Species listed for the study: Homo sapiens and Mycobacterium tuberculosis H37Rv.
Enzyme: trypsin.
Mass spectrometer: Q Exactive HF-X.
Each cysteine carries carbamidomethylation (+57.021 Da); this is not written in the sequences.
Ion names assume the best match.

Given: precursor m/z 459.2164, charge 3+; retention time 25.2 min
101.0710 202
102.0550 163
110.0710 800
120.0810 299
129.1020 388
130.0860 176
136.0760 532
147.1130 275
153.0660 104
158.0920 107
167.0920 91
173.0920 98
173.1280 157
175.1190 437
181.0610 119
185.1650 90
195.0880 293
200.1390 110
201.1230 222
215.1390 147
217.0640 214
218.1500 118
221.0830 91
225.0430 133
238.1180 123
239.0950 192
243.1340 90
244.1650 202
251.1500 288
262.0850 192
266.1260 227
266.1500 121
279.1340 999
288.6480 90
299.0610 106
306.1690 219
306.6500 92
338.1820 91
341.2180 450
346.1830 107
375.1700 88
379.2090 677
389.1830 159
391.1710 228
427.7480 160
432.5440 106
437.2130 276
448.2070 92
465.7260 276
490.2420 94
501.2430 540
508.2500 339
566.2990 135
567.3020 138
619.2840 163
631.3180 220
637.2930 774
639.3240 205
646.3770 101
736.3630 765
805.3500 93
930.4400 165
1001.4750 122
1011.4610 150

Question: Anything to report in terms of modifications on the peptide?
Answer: Yes. Modification entry: oxidation on M1.

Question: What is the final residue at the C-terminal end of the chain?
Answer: Arginine, written R.

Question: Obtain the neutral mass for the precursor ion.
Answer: Multiplying (m/z − 1.00728) by 3 gives a neutral mass of 1374.627 Da.

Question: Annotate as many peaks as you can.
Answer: 175.1190: y1 +R, 379.2090: y3 +FG, 508.2500: y4 +E, 637.2930: y5 +E, 736.3630: y6 +V, 437.2130: y7^2 +H, 930.4400: y8 +G, 465.7260: y8^2, 1001.4750: y9 +A, 501.2430: y9^2, 262.0850: b2 +M[+15.9949]N, 375.1700: b3 +L, 158.0920: y1-NH3, 490.2420: y4-H2O, 619.2840: y5-H2O, 167.0920: int GH-CO, 195.0880: int GH, 266.1260: int AGH, 102.0550: imm(E), 110.0710: imm(H), 120.0810: imm(F)

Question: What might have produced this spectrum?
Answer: M[+15.9949]NLAGHVEEFGR [high, 90%]

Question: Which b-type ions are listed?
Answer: b2 and b3.

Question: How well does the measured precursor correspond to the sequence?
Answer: Computed m/z 459.2190, giving -5.6 ppm error.

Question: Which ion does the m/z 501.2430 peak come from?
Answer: That's y9^2 at m/z 501.2430, in other words the last 9 residues (AGHVEEFGR), charge 2+.